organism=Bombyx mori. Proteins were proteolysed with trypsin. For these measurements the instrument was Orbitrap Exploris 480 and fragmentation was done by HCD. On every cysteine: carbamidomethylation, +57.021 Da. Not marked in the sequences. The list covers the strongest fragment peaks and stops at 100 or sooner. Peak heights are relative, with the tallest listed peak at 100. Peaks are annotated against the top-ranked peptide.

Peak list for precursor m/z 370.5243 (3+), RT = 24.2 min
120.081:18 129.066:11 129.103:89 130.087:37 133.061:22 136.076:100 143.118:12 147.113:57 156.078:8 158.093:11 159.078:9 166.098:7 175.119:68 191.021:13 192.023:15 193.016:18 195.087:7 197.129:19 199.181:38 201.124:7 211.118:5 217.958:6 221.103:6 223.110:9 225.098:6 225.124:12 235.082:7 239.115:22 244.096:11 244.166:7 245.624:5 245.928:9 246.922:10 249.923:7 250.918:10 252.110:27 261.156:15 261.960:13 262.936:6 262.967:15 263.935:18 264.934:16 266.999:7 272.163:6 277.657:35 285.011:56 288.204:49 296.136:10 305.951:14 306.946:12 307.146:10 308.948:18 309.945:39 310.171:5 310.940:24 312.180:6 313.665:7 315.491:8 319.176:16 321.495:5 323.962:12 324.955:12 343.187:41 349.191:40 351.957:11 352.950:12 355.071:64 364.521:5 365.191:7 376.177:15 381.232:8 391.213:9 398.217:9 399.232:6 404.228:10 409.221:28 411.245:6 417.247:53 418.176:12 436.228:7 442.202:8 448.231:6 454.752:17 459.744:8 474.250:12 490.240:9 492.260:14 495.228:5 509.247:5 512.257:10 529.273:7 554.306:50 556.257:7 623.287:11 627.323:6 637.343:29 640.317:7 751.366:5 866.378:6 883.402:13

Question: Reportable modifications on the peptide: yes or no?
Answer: Yes, the following: oxidation on M5.

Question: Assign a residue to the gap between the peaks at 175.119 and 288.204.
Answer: The match is leucine or isoleucine (L/I): gap 113.085, residue mass 113.084.

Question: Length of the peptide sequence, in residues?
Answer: It contains 9 residues.

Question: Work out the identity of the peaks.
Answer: y(1) at 175.119 | y(3) at 417.247 | y(4) at 554.306 | y(2) at 288.204 | precursor-CH4SO 3+ at 349.191 | y(4) 2+ at 277.657 | y(5)-CH4SO at 637.343 | b(4) at 409.221 | b(2) at 239.115 | b(5)-CH4SO at 492.260 | y(1)-NH3 at 158.093 | y(7)-CH4SO 2+ at 404.228 | b(3) at 296.136 | b(4)-H2O at 391.213 | b(5) at 556.257 | y(7) 2+ at 436.228 | b(2)-H2O at 221.103 | internal TGL at 272.163 | y(3)-H2O at 399.232 | a(2) at 211.118 | precursor-H2O 3+ at 364.521

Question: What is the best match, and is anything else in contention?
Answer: HTGLM[Oxidation]HELR (confidence 99%)
Looks chimeric with: LIDQQNHNK, 3+, precursor 370.53. Ions: y(1) at 147.113 | y(2) at 261.156 | y(3) at 398.217 | y(4) at 512.257 | y(5) at 640.317 | y(7) at 883.402